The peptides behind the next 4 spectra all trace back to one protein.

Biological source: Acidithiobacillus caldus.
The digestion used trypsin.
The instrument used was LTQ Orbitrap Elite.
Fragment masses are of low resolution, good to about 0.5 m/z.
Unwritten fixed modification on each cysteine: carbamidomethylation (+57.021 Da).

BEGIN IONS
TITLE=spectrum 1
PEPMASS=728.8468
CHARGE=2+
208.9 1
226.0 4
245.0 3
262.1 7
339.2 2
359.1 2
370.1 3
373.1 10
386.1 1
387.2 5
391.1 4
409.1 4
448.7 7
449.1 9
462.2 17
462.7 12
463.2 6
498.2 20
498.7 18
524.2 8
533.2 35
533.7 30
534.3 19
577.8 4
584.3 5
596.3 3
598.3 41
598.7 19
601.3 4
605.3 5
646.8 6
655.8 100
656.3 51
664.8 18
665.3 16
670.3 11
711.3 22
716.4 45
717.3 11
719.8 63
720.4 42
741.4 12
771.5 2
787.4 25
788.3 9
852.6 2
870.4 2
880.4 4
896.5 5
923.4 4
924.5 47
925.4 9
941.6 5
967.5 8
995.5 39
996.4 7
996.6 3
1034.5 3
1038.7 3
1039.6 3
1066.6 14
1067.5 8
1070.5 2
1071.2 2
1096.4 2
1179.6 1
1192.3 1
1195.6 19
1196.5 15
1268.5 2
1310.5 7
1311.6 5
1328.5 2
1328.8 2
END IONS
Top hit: MVREAEAHAAEDK, probability 0.99
Fragment ions: 262.1 [y2]; 391.1 [y3]; 462.2 [y4]; 533.2 [y5]; 670.3 [y6]; 741.4 [y7]; 870.4 [y8]; 941.6 [y9]; 387.2 [b3]; 716.4 [b6]; 787.4 [b7]; 924.5 [b8]; 995.5 [b9]; 1066.6 [b10]; 533.7 [b10^2+]; 1195.6 [b11]; 598.3 [b11^2+]; 1310.5 [b12]; 655.8 [b12^2+]; 373.1 [y3-H2O]; 923.4 [y9-H2O]; 370.1 [b3-NH3]; 498.2 [b4-H2O]; 896.5 [a8]; 967.5 [a9]; 719.8 [precursor-H2O^2+]; 717.3 [b6 isotope]; 788.3 [b7 isotope]; 925.4 [b8 isotope]; 996.4 [b9 isotope]; 1067.5 [b10 isotope]; 1196.5 [b11 isotope]; 1311.6 [b12 isotope]

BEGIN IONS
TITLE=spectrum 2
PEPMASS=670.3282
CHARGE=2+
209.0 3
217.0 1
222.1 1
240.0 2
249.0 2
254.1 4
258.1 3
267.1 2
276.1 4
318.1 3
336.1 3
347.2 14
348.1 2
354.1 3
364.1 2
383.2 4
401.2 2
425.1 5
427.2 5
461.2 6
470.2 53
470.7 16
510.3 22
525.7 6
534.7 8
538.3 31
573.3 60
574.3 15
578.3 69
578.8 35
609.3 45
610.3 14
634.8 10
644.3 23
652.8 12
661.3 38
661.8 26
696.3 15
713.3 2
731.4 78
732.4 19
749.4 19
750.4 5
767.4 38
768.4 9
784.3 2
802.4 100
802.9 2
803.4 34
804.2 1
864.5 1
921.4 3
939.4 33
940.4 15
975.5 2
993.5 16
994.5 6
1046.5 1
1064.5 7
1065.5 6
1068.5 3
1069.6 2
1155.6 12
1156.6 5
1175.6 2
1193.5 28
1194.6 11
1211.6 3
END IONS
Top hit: ALSEHASAPEAEK, probability 0.99
Fragment ions: 276.1 [y2]; 347.2 [y3]; 573.3 [y5]; 644.3 [y6]; 731.4 [y7]; 802.4 [y8]; 939.4 [y9]; 470.2 [y9^2+]; 1068.5 [y10]; 534.7 [y10^2+]; 1155.6 [y11]; 578.3 [y11^2+]; 634.8 [y12^2+]; 401.2 [b4]; 538.3 [b5]; 609.3 [b6]; 696.3 [b7]; 767.4 [b8]; 864.5 [b9]; 993.5 [b10]; 1064.5 [b11]; 1193.5 [b12]; 258.1 [y2-H2O]; 713.3 [y7-H2O]; 784.3 [y8-H2O]; 921.4 [y9-H2O]; 461.2 [y9-H2O^2+]; 525.7 [y10-H2O^2+]; 254.1 [b3-H2O]; 383.2 [b4-H2O]; 749.4 [b8-H2O]; 975.5 [b10-H2O]; 1046.5 [b11-H2O]; 1175.6 [b12-H2O]; 510.3 [a5]; 661.3 [precursor-H2O^2+]; 574.3 [y5 isotope]; 610.3 [b6 isotope]; 732.4 [y7 isotope]; 768.4 [b8 isotope]; 940.4 [y9 isotope]; 994.5 [b10 isotope]; 1065.5 [b11 isotope]; 1069.6 [y10 isotope]; 1156.6 [y11 isotope]; 1194.6 [b12 isotope]

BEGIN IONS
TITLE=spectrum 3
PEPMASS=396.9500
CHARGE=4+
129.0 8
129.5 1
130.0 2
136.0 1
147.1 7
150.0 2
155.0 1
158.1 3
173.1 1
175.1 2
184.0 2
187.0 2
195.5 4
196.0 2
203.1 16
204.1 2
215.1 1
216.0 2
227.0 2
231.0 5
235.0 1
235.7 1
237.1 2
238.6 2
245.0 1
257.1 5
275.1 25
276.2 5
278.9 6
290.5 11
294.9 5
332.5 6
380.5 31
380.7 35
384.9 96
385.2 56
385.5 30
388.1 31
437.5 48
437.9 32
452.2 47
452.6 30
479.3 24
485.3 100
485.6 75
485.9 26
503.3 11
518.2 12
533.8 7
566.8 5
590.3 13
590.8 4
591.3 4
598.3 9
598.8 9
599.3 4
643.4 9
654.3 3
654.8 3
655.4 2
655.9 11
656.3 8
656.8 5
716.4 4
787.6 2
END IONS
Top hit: MVREAEAHAAEDKK, probability 0.99
Fragment ions: 147.1 [y1]; 275.1 [y2]; 590.3 [y5]; 290.5 [y8^3+]; 452.2 [y12^3+]; 485.3 [y13^3+]; 231.0 [b2]; 716.4 [b6]; 533.8 [b10^2+]; 598.3 [b11^2+]; 655.9 [b12^2+]; 437.5 [b12^3+]; 257.1 [y2-H2O]; 643.4 [y6-H2O]; 385.2 [b7-H2O^2+]; 203.1 [a2]

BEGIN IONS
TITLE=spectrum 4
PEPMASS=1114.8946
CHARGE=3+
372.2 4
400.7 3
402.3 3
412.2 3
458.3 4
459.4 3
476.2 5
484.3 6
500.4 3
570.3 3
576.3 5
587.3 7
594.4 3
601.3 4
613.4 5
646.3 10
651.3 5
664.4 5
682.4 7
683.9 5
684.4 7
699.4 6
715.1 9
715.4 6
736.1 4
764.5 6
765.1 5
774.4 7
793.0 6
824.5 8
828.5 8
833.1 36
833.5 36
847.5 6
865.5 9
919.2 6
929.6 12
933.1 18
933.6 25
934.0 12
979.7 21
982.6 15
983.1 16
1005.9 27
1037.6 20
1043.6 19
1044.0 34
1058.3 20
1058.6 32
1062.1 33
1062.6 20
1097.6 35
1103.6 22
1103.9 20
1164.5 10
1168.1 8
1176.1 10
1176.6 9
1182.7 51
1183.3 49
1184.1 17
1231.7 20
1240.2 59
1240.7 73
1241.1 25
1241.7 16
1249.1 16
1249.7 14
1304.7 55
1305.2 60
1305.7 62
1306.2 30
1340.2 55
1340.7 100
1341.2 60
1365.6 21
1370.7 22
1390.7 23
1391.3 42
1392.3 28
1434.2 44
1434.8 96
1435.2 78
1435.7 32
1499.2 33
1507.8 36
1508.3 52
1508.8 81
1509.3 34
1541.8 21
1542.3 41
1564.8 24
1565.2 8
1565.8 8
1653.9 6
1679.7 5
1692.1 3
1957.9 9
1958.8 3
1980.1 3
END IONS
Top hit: SQIFSTAEDNQSAVTVHVLQGERELARDNK, probability 0.99
Fragment ions: 594.4 [y10^2+]; 715.1 [y12^2+]; 764.5 [y13^2+]; 833.1 [y14^2+]; 933.1 [y16^2+]; 982.6 [y17^2+]; 1182.7 [y21^2+]; 1240.2 [y22^2+]; 1304.7 [y23^2+]; 1340.2 [y24^2+]; 1390.7 [y25^2+]; 1434.2 [y26^2+]; 1507.8 [y27^2+]; 1043.6 [y28^3+]; 476.2 [b4]; 664.4 [b6]; 979.7 [b9]; 1249.7 [b23^2+]; 1370.7 [b25^2+]; 1541.8 [b28^2+]; 699.4 [y6-NH3]; 828.5 [y7-NH3]; 458.3 [b4-H2O]; 646.3 [b6-H2O]; 847.5 [b8-NH3]

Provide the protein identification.
Chaperone protein DnaK (dnaK, A0A1E7YMD0).

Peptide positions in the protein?
SQIFSTAEDNQSAVTVHVLQGERELARDNK (423-452), MVREAEAHAAEDK (515-527), MVREAEAHAAEDKK (515-528), ALSEHASAPEAEK (549-561).

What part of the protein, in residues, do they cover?
Together they cover 57 out of 637 residues (9%).